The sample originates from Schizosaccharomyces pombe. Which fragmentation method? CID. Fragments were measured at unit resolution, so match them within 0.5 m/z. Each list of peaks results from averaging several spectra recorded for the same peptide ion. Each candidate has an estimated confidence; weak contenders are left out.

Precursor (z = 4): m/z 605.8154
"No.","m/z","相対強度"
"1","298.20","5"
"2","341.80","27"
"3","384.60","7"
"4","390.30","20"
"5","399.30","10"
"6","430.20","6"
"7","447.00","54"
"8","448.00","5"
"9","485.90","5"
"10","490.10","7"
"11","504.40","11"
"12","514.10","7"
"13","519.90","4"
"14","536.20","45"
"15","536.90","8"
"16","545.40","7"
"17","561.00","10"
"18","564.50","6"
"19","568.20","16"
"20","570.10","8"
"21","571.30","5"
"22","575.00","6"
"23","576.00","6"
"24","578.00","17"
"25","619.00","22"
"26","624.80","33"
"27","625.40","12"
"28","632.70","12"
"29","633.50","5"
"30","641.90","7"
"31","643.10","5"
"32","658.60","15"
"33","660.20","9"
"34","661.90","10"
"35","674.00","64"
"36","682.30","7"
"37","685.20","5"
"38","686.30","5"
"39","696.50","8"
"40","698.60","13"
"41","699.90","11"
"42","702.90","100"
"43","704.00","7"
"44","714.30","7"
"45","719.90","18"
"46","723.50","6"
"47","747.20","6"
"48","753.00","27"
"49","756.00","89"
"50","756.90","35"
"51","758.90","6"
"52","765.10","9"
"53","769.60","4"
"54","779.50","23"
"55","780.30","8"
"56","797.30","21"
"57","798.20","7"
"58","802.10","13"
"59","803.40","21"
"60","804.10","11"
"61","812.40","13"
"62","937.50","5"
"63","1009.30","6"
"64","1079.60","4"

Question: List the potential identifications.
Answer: QWSFEHPLLQFDLPHDLAVK
Match confidence: 99%

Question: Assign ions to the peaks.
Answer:
298.20 → b2-NH3+
341.80 → y6++
390.30 → y7++
430.20 → y4+
447.00 → y8++
504.40 → y9++ or b8-H2O++
536.20 → y14+++
545.40 → y5+
570.10 → b9++
578.00 → y10++
624.80 → y16+++ or b10-H2O++
641.90 → y11++
660.20 → b5-H2O+
674.00 → y17+++
682.30 → y6+
698.60 → y12++ or b11-H2O++
702.90 → y18+++
756.00 → b12-H2O++
765.10 → b12++ or y19+++
779.50 → y7+
797.30 → b6-H2O+
798.20 → b6-H2O+ iso1
803.40 → y14++
812.40 → b13-H2O++

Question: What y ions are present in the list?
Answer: y4, y5, y6, y7, y8, y10, y11, y14, y17 and y18.

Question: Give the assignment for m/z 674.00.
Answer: The peak at m/z 674.00 comes from y17+++, that is, the last 17 residues (FEHPLLQFDLPHDLAVK), charge 3+.

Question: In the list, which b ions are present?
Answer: b9.

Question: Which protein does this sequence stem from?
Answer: RQC trigger complex helicase rqt2 (rqt2, O60072), residues 928 to 947.